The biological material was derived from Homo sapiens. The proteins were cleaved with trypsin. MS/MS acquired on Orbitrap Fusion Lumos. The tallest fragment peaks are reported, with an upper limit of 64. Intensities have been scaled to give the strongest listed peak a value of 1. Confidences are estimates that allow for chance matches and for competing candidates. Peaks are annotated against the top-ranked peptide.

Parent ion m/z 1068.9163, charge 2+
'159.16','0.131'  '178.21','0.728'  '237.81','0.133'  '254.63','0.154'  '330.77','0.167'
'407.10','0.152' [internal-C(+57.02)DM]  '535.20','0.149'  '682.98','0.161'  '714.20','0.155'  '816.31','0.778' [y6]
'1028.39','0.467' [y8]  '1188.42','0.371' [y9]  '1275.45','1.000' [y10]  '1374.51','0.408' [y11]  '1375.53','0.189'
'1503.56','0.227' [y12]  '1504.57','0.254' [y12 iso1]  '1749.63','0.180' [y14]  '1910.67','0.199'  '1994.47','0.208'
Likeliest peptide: VKC(+57.02)DMEVSC(+57.02)PDGYTC(+57.02)C(+57.02)R
Conf.: 90%
Other contenders: none found
Modifications: carbamidomethylation on C3, carbamidomethylation on C9, carbamidomethylation on C15 and carbamidomethylation on C16
Theoretical neutral mass: 2135.8203 Da
Mass error: -1.0 ppm
Bonds covered: 7 of 16
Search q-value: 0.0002
Organism: Homo sapiens
Observed mass: 2135.818 Da